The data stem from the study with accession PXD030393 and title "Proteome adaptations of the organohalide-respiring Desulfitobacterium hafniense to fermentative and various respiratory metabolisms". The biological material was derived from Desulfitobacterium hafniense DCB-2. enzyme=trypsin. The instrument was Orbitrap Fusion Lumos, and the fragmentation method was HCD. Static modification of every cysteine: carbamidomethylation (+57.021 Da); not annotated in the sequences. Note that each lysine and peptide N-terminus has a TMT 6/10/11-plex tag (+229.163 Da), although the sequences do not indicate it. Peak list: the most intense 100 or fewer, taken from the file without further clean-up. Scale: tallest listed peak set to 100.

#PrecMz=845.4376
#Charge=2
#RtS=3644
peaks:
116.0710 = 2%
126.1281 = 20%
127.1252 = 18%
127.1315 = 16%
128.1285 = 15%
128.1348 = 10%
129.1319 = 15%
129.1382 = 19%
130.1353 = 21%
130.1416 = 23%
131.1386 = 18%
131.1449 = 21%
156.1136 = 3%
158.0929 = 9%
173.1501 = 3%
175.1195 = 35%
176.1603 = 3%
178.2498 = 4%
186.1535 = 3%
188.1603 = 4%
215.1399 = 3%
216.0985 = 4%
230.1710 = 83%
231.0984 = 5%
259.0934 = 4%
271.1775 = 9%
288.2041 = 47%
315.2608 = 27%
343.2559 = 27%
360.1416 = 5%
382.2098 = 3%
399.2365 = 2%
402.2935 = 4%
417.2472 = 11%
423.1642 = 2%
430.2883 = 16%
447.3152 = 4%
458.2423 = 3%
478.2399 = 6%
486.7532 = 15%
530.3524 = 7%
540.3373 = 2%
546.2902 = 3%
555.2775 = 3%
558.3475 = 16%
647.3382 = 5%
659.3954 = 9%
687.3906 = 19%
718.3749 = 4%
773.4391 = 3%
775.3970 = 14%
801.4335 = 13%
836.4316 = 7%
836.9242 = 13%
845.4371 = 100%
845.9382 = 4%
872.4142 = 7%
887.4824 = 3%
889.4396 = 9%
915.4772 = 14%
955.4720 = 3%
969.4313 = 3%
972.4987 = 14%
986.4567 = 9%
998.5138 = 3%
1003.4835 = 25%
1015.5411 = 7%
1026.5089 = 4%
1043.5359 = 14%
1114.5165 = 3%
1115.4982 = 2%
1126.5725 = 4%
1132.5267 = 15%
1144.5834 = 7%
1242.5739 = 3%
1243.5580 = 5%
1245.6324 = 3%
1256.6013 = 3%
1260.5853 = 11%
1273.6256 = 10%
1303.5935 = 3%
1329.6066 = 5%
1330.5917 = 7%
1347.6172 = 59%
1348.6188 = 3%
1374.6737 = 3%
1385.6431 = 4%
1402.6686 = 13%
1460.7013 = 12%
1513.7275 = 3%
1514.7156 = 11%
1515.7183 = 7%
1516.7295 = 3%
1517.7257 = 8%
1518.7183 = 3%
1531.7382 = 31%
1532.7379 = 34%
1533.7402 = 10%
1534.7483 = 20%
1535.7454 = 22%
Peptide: ISQENNGATEEIR (99%)
Modified residues: only the fixed ones
Monoisotopic mass: 1688.8532 Da
Source protein: Methyl-accepting chemotaxis sensory transducer (Dhaf_4543, B8FWP6)
Residues: 454-466
Species: Desulfitobacterium hafniense
Precursor neutral mass: 1688.861 Da
Order taken from the database: none
Ion assignments: y1 175.12 | y2 288.20 | y3 417.25 | y4 546.29 | y5 647.34 | y6 718.37 | y7 775.40 | y8 889.44 | y9 1003.48 | y10 1132.53 | y11 1260.59 | y12 1347.62 | b1 343.26 | b2 430.29 | b3 558.35 | b4 687.39 | b5 801.43 | b6 915.48 | b7 972.50 | b8 1043.54 | b9 1144.58 | b10 1273.63 | b11 1402.67 | y1-17 158.09 | y2-17 271.18 | y3-18 399.24 | y8-17 872.41 | y9-17 986.46 | y10-18 1114.52 | y10-17 1115.50 | y11-18 1242.57 | y11-17 1243.56 | y12-18 1329.61 | y12-17 1330.59 | b3-18 540.34 | b7-17 955.47 | b8-17 1026.51 | b9-18 1126.57 | b10-17 1256.60 | b11-17 1385.64 | a1 315.26 | a2 402.29 | a3 530.35 | a4 659.40 | a5 773.44 | a6 887.48 | a8 1015.54 | a10 1245.63 | a11 1374.67 | precursor-18(2+) 836.43 | precursor-17(2+) 836.92 | precursor(2+) 845.44 | internal SQ 216.10 | internal TE 231.10 | internal EE 259.09 | internal TEE 360.14 | tag ion 230.17 | tag reporter 126.13 | tag reporter 127.13 | tag reporter 127.13 | tag reporter 128.13 | tag reporter 128.13 | tag reporter 129.13 | tag reporter 129.14 | tag reporter 130.14 | tag reporter 130.14 | tag reporter 131.14 | tag reporter 131.14 | precursor(2+) isotope 845.94 | y12 isotope 1348.62